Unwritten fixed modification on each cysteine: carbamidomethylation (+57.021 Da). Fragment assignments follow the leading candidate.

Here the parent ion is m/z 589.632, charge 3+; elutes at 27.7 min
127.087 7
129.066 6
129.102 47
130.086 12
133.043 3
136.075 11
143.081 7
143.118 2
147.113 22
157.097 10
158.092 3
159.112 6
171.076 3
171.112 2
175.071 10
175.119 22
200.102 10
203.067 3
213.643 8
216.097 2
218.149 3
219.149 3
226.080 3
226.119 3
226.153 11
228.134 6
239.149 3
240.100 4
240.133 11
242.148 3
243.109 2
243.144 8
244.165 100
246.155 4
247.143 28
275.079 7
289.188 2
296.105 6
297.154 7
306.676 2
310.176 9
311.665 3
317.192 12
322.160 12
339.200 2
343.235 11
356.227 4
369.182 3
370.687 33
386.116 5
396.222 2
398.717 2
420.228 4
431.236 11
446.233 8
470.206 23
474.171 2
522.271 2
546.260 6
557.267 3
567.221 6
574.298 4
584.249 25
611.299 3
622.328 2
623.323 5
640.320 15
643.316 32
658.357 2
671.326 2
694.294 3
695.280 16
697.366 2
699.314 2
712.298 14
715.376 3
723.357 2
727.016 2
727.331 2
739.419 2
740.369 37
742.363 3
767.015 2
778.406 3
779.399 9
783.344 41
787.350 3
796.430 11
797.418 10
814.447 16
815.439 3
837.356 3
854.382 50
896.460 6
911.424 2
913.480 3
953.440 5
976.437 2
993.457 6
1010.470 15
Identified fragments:
129.102	y1-H2O+
130.086	y1-NH3+
133.043	Imm-C(cam)
136.075	Imm-Y
147.113	y1+
228.134	int GVA
239.149	b2-H2O+
240.133	b2-NH3+
242.148	int VAA
310.176	y2+
339.200	b3-NH3+
356.227	b3+
398.717	b8-H2O++
470.206	y3+
567.221	y4-NH3+
584.249	y4+
658.357	b6+
695.280	y5-NH3+
783.344	y6+
796.430	b8-H2O+
797.418	b8-NH3+
814.447	b8+
837.356	y7-NH3+
854.382	y7+
953.440	y8+
1010.470	y9+
Peptide: QKVNTSVGVAAQNCYK 0.99
Chemical formula: C74H123N23O25S | Cleavages seen: 10 of 15 | Source protein: Triosephosphate isomerase (DPMN_130330, A0A9D4H4Y6) | Protein's organism: Dreissena polymorpha

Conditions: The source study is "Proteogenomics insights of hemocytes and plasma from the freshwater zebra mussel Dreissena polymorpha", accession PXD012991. Species of origin: Dreissena polymorpha. Proteins run briefly into SDS-PAGE, excised as a single band, trypsin digested; peptides analysed by LC-MS/MS on a Q Exactive HF. Protease used: trypsin.